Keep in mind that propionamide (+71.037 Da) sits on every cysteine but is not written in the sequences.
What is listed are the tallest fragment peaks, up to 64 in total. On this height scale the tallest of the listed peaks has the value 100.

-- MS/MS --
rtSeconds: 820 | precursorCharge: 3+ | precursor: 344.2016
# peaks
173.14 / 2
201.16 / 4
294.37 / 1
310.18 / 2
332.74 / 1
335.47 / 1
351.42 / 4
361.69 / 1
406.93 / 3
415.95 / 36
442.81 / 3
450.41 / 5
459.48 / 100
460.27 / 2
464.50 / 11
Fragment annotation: {"351.42": "y6++", "415.95": "y7++ +E", "459.48": "y8++ +S", "201.16": "b2 +IS", "442.81": "b8++", "406.93": "y7-H2O++", "450.41": "y8-H2O++", "173.14": "a2"}
Best match: ISETRPLSK
Confidence: 99%
Lower-ranked matches: none
Calculated monoisotopic mass: 1029.5819 Da
Observed mass: 1029.583 Da

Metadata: Proteolysis: trypsin. These are CID spectra acquired on LTQ Orbitrap Velos. Low-resolution MS/MS; allow 0.5 m/z on fragment masses.